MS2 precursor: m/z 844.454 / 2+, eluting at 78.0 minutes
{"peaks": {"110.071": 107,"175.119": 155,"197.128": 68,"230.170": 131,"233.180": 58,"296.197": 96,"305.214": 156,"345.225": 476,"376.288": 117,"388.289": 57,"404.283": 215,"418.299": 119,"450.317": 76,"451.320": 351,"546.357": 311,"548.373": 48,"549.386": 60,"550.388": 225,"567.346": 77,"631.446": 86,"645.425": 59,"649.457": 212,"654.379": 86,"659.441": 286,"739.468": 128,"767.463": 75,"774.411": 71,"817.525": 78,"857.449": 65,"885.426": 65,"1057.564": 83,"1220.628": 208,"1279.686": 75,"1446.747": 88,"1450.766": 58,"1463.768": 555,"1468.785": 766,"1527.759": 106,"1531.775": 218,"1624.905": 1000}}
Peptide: [TMTpro]-VYSIM[Oxidation]GGSIDGLR [99%]
Modifications: a TMTpro tag on the N-terminus and oxidation on M5
Molecular formula: C67[13C]7H123N17[15N]2O23S
Calculated monoisotopic mass: 1686.8935 Da
Share of listed intensity explained: 27%
Cleavages seen: 7 of 12
Source protein: Protein transport protein Sec31A (Sec31a, Q9Z2Q1)
Ions assigned:
| m/z | ion |
|---|---|
| 175.119 | y1 |
| 345.225 | y3 |
| 774.411 | y8 |
| 404.283 | b1 |
| 567.346 | b2 |
| 654.379 | b3 |
| 767.463 | b4 |
| 857.449 | y9-CH4SO |
| 1057.564 | y11-CH4SO |
| 1220.628 | y12-CH4SO |
| 1279.686 | b10-CH4SO |
| 376.288 | a1 |
| 739.468 | a4 |
| 305.214 | tag ion |

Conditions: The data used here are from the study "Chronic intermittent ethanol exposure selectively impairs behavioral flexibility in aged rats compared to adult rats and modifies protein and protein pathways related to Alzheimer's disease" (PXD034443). Sample from Rattus norvegicus. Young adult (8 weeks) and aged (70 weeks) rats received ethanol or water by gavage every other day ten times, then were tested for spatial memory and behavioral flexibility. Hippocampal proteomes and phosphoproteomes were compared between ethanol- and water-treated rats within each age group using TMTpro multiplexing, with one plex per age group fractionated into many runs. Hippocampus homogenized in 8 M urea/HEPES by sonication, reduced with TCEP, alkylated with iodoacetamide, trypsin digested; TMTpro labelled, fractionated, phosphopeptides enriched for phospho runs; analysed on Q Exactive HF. Conditions of this sample: material: hippocampus; time: young adult (8 weeks old at start); tmt mix: ethanol gavage and water gavage rats; fraction: 5. Digest: trypsin. Note that the instrument was Q Exactive HF.